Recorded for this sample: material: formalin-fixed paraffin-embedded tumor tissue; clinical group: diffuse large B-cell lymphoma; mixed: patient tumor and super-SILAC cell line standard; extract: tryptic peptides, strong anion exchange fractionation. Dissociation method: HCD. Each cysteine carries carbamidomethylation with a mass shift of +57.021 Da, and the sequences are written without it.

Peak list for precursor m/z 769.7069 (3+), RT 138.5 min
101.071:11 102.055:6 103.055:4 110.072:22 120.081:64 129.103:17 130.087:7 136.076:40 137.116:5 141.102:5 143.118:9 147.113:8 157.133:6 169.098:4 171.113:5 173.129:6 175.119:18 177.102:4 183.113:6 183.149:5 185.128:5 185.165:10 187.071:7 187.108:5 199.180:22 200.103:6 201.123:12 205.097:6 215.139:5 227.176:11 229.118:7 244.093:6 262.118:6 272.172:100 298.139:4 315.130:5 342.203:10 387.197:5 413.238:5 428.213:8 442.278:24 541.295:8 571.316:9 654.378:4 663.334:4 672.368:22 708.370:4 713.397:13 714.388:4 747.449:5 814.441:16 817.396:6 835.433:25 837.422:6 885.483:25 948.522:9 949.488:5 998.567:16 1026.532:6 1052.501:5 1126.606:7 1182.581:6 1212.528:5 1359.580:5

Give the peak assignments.
- 175.119: y1 +R
- 442.278: y4 +PLG
- 571.316: y5 +E
- 672.368: y6 +T
- 835.433: y7 +Y
- 948.522: y8 +L
- 817.396: y14^2
- 205.097: b2 +FG
- 262.118: b3 +G
- 1212.528: b12
- 1359.580: b13 +F
- 177.102: a2
- 244.093: int. GGE
- 315.130: int. QDA
- 101.071: immonium Q
- 102.055: immonium E
- 110.072: immonium H
- 120.081: immonium F
- 136.076: immonium Y

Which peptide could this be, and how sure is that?
FGGEVSPHQDASFLYTEPLGR
Match confidence: high
Other possibilities: none found

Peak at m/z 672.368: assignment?
m/z 672.368 is labelled y6, which refers to the last 6 residues (TEPLGR), charge 1+.

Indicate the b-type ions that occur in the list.
b2, b3, b12 and b13.

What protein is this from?
Phytanoyl-CoA dioxygenase domain-containing protein 1 (PHYHD1, Q5SRE7), residues 149 to 169.